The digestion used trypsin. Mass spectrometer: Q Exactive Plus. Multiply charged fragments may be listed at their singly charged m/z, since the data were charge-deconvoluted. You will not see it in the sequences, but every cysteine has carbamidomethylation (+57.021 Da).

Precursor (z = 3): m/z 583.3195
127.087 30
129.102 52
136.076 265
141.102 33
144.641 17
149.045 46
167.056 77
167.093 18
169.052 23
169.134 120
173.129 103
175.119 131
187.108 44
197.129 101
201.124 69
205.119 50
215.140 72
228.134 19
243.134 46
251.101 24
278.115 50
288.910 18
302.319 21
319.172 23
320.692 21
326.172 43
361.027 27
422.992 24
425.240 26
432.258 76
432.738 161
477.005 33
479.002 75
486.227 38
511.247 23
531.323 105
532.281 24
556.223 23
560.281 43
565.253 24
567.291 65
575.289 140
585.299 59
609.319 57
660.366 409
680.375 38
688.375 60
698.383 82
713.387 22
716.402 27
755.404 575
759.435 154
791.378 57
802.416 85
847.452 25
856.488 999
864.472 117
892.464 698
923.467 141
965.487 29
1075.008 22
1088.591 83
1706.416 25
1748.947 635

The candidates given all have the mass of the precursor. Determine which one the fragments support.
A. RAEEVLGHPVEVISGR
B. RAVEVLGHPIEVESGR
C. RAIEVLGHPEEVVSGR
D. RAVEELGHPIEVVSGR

A - RAEEVLGHPVEVISGR. Tally of matched b and y ions: 14 for A, 2 for B, 2 for C and 8 for D.

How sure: 99%
Ions assigned: 175.12 (y1), 319.17 (y3), 432.26 (y4), 531.32 (y5), 660.37 (y6), 759.44 (y7), 856.49 (y8), 486.23 (b4), 585.30 (b5), 698.38 (b6), 755.40 (b7), 892.46 (b8), 1088.59 (b10), 609.32 (b11++), 567.29 (b5-H2O), 680.38 (b6-H2O), 864.47 (a8), 169.13 (internal PV-CO), 173.13 (internal IS-CO), 197.13 (internal PV), 201.12 (internal IS), 326.17 (internal PVE), 425.24 (internal PVEV)